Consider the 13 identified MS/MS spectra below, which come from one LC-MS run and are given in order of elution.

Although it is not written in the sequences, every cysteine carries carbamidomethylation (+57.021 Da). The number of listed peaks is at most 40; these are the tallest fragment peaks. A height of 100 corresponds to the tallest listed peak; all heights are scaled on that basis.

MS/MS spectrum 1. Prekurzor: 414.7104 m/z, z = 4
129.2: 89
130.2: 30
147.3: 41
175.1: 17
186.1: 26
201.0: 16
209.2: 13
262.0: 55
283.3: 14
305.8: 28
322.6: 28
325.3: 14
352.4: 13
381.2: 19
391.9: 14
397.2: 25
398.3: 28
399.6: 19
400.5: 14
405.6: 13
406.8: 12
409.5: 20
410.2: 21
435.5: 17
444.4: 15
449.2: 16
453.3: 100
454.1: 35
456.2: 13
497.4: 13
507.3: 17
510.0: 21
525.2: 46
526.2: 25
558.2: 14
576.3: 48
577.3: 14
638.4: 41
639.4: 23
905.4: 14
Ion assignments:
* 453.3 = y10 2+
* 129.2 = y1-H2O
* 262.0 = y2
* 576.3 = y6
* 525.2 = b6
* 638.4 = b7
* 147.3 = y1
* 454.1 = b5
* 397.2 = b4
* 639.4 = b7 13C
* 510.0 = y11 2+
* 381.2 = y8 2+
* 507.3 = b6-H2O
* 444.4 = y15 3+ or y10-H2O 2+
* 905.4 = y10
* 558.2 = y6-H2O
* 577.3 = y6 13C
Peptide: MGHAGAIISGGKGGAEDK
Estimated confidence: high, 99%
Chemical formula: C68H114N22O24S | Calculated mass: 1654.8097 Da

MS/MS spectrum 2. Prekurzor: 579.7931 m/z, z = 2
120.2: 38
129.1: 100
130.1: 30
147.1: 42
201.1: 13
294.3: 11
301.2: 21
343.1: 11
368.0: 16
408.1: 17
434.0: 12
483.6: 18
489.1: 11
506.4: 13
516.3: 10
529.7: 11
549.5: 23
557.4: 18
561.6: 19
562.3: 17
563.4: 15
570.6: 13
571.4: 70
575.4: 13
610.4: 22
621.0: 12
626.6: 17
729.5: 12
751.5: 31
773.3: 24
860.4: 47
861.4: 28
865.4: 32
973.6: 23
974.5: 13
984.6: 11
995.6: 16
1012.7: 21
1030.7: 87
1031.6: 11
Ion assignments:
* 129.1 = y1-H2O
* 1030.7 = y9
* 860.4 = y7
* 147.1 = y1
* 120.2 = imm(F)
* 865.4 = b8
* 751.5 = b7
* 861.4 = y7 13C
* 773.3 = y6
* 549.5 = b5
* 973.6 = y8
* 610.4 = y5
* 1012.7 = b9
* 408.1 = y3
* 995.6 = b9-NH3
* 506.4 = y4-NH3
* 974.5 = y8 13C
* 1031.6 = y9 13C
* 984.6 = a9
* 294.3 = y2
Peptide: KGLSYSDNFK
Estimated confidence: high, 99%
Chemical formula: C52H79N13O17 | Calculated mass: 1157.5717 Da

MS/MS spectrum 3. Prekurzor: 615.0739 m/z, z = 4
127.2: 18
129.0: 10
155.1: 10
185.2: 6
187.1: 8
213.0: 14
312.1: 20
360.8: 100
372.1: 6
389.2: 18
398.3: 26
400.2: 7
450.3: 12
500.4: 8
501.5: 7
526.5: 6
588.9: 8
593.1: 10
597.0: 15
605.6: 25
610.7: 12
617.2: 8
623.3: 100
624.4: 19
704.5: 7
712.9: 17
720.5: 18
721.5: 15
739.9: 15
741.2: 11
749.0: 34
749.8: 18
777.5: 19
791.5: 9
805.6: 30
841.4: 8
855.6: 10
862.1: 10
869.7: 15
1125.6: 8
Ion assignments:
* 623.3 = y7
* 360.8 = y8 2+
* 749.0 = b16 2+
* 805.6 = b17 2+
* 398.3 = y4
* 777.5 = y9
* 624.4 = y7 13C
* 389.2 = y9 2+
* 720.5 = y8 or b15 2+
* 869.7 = b19 2+
* 739.9 = b16-H2O 2+
* 597.0 = y20 3+
* 129.0 = y1-H2O
* 187.1 = b2
* 841.4 = b18 2+
* 400.2 = b8 2+
* 372.1 = b4
* 526.5 = y6
Peptide: GEQGLKGETGPKGEAGLAGPPGAPGPK
Estimated confidence: fairly high, 90%
Chemical formula: C106H173N31O36 | Calculated mass: 2456.2660 Da

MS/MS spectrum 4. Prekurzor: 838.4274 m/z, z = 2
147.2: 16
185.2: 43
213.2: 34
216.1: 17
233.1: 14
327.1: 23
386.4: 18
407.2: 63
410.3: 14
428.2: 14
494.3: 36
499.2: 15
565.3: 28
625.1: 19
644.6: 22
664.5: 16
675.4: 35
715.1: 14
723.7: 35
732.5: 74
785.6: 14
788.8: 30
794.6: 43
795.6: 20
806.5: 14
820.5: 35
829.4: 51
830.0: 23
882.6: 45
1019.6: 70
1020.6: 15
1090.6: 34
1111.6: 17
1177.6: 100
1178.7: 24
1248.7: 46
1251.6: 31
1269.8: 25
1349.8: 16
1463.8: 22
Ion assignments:
* 1177.6 = y11
* 732.5 = y14 2+
* 1019.6 = y9
* 407.2 = y3
* 829.4 = prec-H2O 2+
* 1248.7 = y12
* 882.6 = y8
* 185.2 = a2
* 794.6 = b8
* 494.3 = y4
* 675.4 = y13 2+
* 1090.6 = y10
* 213.2 = b2
* 1251.6 = b13-H2O
* 788.8 = y15 2+
* 565.3 = y5
* 1269.8 = b13
* 1178.7 = y11 13C
* 327.1 = b3
* 1463.8 = y14
* 625.1 = y12 2+
* 1111.6 = b11
* 1349.8 = y13
* 147.2 = y1
* 664.5 = y6
* 1020.6 = y9 13C
* 499.2 = b5
* 428.2 = b4
* 410.3 = b4-H2O
Peptide: VINTASAHSMVASPYK
Estimated confidence: high, 99%
Chemical formula: C73H118N20O23S | Calculated mass: 1674.8399 Da

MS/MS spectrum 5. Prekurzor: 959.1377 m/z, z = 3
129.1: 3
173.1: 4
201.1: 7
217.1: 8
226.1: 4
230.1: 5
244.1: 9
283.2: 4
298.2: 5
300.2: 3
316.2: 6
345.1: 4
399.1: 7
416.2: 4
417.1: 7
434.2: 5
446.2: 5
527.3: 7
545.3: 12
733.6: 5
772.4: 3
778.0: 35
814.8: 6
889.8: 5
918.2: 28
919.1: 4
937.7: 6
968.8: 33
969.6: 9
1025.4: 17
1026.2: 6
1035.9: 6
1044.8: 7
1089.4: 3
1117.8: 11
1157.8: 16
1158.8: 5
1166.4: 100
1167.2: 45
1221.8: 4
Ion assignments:
* 1166.4 = y23 2+
* 778.0 = y23 3+
* 968.8 = y19 2+
* 918.2 = y18 2+
* 1025.4 = y20 2+ or y9-H2O
* 545.3 = b5
* 1117.8 = y22 2+
* 244.1 = y2
* 399.1 = b4-H2O
* 417.1 = b4
* 201.1 = b2
* 316.2 = b3
* 733.6 = y14 2+
* 889.8 = y17 2+
* 226.1 = y2-H2O
* 173.1 = a2
* 1089.4 = y21 2+
* 129.1 = y1-H2O
Peptide: VTDTQPGQLTGPTNGPNGPRADAEWAPK
Estimated confidence: fairly high, 90%
Chemical formula: C123H191N37O43 | Calculated mass: 2874.3896 Da

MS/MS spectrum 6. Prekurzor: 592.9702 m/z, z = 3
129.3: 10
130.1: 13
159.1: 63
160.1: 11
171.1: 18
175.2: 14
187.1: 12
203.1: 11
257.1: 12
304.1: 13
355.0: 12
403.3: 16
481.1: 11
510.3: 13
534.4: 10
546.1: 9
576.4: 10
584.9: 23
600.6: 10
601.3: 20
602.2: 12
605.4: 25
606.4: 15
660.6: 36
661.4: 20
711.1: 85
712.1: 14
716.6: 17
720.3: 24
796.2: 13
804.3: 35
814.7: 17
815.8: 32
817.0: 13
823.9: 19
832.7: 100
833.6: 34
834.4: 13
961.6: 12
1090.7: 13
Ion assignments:
* 832.7 = y14 2+
* 711.1 = y12 2+
* 159.1 = imm(W)
* 660.6 = y11 2+
* 804.3 = y13 2+
* 605.4 = y5
* 720.3 = y6
* 171.1 = b2
* 403.3 = y3
* 175.2 = y1
* 1090.7 = y9
* 304.1 = y2
* 961.6 = y8
* 481.1 = y8 2+
* 534.4 = y4
* 546.1 = y9 2+
Peptide: LGWTTQEKLDAMVER
Estimated confidence: high, 99%
Chemical formula: C77H125N21O25S | Calculated mass: 1775.8876 Da

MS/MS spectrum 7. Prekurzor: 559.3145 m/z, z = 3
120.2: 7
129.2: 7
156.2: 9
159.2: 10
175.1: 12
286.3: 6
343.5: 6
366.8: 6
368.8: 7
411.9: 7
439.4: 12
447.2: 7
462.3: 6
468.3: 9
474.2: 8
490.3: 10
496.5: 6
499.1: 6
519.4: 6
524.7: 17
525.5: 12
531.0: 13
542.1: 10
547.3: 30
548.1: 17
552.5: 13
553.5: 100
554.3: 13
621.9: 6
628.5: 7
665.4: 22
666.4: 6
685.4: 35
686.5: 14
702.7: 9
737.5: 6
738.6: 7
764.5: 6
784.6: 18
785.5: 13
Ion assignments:
* 685.4 = y6
* 665.4 = b6
* 784.6 = y7
* 524.7 = b10 2+
* 686.5 = y6 13C
* 552.5 = b5
* 175.1 = y1
* 439.4 = b4
* 159.2 = imm(W)
* 474.2 = y3
* 628.5 = y5
* 666.4 = b6 13C
* 764.5 = b7
* 286.3 = y4 2+
Peptide: ATHELLVQVGGPWLR
Estimated confidence: high, 99%
Chemical formula: C77H122N22O20 | Calculated mass: 1674.9206 Da

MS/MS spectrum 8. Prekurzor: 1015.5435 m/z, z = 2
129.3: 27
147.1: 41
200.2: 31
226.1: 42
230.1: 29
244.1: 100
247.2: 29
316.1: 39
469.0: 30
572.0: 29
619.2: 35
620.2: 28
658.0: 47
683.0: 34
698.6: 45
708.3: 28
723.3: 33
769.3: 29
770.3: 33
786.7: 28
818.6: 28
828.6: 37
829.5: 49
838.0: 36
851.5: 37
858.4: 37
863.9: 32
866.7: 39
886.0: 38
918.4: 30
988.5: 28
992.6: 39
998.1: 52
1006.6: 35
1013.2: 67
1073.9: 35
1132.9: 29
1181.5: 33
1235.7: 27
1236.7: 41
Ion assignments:
* 244.1 = y2
* 226.1 = y2-H2O
* 147.1 = y1
* 316.1 = b3
* 858.4 = y16 2+
* 1006.6 = prec-H2O 2+
Peptide: AEDIQASMDKGILTVTLPK
Estimated confidence: fairly high, 90%
Chemical formula: C88H152N22O30S | Calculated mass: 2029.0765 Da

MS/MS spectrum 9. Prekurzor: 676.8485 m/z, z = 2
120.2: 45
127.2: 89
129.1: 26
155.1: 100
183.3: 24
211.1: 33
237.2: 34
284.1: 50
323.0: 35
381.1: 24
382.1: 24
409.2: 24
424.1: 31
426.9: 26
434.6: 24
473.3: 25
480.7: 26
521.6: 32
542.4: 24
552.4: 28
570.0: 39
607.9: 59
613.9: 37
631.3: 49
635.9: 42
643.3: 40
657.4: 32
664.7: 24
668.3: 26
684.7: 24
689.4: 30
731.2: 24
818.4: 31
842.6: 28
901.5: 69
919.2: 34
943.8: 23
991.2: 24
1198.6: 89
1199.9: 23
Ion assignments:
* 155.1 = b2
* 127.2 = a2
* 1198.6 = y10
* 901.5 = y7
* 120.2 = imm(F)
* 657.4 = y5
* 129.1 = y1-H2O
* 542.4 = y9-H2O 2+
* 381.1 = b4 or y3
Peptide: GPPEAPFYLSFK
Estimated confidence: fairly high, 90%
Chemical formula: C67H93N13O17 | Calculated mass: 1351.6812 Da

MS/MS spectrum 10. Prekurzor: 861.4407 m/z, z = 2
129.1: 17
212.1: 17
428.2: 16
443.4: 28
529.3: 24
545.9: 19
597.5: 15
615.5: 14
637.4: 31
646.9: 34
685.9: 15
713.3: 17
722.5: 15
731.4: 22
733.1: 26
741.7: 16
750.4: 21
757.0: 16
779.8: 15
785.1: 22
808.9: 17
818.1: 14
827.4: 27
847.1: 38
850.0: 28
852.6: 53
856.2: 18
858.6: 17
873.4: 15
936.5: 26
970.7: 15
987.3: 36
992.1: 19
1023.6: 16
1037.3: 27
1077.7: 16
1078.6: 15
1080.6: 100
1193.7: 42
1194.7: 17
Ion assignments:
* 1080.6 = y10
* 852.6 = prec-H2O 2+
* 1193.7 = y11
* 646.9 = y12 2+
* 637.4 = y6
* 443.4 = y4
* 733.1 = y14 2+
* 936.5 = y8
* 529.3 = b6
* 750.4 = y7
* 1194.7 = y11 13C
* 1023.6 = y9
* 597.5 = y11 2+
* 818.1 = y16 2+
Peptide: SGLGDVIGSWIGHGPNR
Estimated confidence: high, 99%
Chemical formula: C75H116N24O23 | Calculated mass: 1720.8645 Da

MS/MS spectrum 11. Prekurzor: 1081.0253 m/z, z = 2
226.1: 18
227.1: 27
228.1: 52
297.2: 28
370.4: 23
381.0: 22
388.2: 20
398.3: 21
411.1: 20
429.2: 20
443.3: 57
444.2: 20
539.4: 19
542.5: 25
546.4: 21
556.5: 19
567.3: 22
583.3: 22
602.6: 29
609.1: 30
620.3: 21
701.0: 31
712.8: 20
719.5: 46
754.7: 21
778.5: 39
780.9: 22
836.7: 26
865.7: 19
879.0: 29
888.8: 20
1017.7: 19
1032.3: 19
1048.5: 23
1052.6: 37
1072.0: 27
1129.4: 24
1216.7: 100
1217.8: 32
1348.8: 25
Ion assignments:
* 1216.7 = y11
* 443.3 = y3-NH3
* 228.1 = b2
* 719.5 = y6
* 1217.8 = y11 13C
* 701.0 = b6
* 609.1 = y11 2+
* 1072.0 = prec-H2O 2+
* 1048.5 = y9
* 388.2 = b3
* 444.2 = y3-NH3 13C
Peptide: VQCTPDLMPADLTGTTVWR
Estimated confidence: fairly high, 90%
Chemical formula: C93H149N25O30S2 | Calculated mass: 2160.0344 Da

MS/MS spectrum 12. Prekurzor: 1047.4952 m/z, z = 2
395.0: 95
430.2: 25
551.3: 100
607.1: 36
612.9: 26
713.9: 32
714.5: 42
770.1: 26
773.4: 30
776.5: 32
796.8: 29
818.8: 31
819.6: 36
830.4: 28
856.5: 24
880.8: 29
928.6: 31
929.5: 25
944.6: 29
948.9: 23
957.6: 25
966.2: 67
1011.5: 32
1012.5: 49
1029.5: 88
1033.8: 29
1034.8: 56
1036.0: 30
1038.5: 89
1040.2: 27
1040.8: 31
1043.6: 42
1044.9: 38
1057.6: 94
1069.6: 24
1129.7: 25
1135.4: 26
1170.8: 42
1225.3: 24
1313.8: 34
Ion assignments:
* 551.3 = y5
* 395.0 = y3
* 1057.6 = y9
* 1038.5 = prec-H2O 2+
* 714.5 = y6
* 1170.8 = y10
* 776.5 = b7-NH3
* 928.6 = y8
* 773.4 = y13-H2O 2+
Peptide: VTDQSFDMIETLYGVGYR
Estimated confidence: fairly high, 90%
Chemical formula: C93H140N22O31S | Calculated mass: 2092.9776 Da

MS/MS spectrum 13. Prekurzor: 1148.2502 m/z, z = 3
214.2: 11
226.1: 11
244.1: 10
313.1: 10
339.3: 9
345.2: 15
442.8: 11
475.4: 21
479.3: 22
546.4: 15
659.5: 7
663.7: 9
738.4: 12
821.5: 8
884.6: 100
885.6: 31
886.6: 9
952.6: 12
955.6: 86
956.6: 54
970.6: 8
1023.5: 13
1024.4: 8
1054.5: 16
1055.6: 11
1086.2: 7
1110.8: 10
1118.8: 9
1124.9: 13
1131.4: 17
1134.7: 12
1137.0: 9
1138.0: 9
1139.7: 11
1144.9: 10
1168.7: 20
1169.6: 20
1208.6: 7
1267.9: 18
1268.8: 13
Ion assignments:
* 884.6 = y9
* 955.6 = y10
* 956.6 = y10 13C
* 885.6 = y9 13C
* 479.3 = b6-H2O
* 475.4 = y5
* 1168.7 = y12
* 1267.9 = y13
* 546.4 = y6
* 1268.8 = y13 13C
* 952.6 = b10-H2O
* 442.8 = y9 2+
* 313.1 = b4
* 1138.0 = b22 2+
* 970.6 = b10
* 821.5 = b9-H2O
* 659.5 = y7
* 1208.6 = b13-H2O
Peptide: GTGPALNDLMAGQVDFMTDQIVNVAPQIAGGTIK
Estimated confidence: fairly high, 90%
Chemical formula: C149H244N40O49S2 | Calculated mass: 3441.7272 Da

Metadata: The origin of the sample is Methylorubrum extorquens PA1. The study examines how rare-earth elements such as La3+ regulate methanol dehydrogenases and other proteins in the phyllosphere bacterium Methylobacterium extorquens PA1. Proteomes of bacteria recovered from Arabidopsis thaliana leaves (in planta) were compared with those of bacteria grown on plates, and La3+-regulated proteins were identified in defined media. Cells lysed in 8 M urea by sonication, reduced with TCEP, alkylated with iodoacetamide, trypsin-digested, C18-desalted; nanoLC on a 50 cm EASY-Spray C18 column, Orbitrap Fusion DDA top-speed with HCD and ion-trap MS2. Conditions of this sample: strain: PA1; material: bacterial cells; setting: in planta (Arabidopsis thaliana phyllosphere). Protease used: trypsin. Recorded with HCD fragmentation (instrument: Orbitrap Fusion). Fragment masses are of low resolution, good to about 0.5 m/z.